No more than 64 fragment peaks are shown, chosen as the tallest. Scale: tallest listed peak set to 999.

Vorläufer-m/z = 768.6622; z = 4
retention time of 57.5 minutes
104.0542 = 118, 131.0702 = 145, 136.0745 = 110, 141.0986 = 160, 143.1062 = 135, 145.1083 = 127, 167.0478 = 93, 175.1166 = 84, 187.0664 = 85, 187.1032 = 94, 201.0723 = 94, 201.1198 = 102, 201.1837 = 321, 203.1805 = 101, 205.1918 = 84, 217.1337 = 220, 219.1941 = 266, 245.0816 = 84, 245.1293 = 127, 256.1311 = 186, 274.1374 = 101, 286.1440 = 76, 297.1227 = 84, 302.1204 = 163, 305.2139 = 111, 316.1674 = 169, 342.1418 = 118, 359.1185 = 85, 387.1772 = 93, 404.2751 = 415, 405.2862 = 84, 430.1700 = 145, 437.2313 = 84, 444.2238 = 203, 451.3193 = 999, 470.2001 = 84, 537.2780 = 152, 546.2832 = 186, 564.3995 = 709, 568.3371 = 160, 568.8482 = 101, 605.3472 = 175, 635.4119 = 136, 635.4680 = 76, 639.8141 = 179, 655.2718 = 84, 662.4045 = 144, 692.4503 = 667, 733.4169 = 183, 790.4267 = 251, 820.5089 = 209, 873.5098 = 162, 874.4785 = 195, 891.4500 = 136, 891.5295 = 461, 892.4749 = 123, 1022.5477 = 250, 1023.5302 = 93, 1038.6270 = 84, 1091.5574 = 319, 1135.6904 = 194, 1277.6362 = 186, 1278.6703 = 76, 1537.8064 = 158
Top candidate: [+304.2054]-VSNGAGTMSVSLVADENPFAQGALK[+304.2054]
Match probability: 90%
PTMs: an iTRAQ 8-plex tag on the N-terminus and an iTRAQ 8-plex tag on K25
Molecular formula: C119[13C]14H219N35[15N]2O43S
Monoisotopic mass: 3070.6219 Da
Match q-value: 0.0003
Taxon: Homo sapiens
Order not fixed by the main ion series: S2-N3, G4-A5, T7-N17, F19-A20, G22-A23
Marked peaks: y1 451.32 | y2 564.40 | y4 692.45 | y5 820.51 | y7 1038.63 | y8 1135.69 | y8 2+ 568.34 | b1 404.28 | b3 605.35 | b5 733.42 | b6 790.43 | b9-H2O 1091.56 | b11-H2O 1277.64 | int. SL 201.12 | int. SVS 274.14 | int. DEN 359.12 | M immonium 104.05

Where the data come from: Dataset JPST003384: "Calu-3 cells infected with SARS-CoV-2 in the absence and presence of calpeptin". Source organism: Homo sapiens. Experimental condition: strain: Calu-3; material: cells. Digestion protease: trypsin. MS instrument: TripleTOF 5600.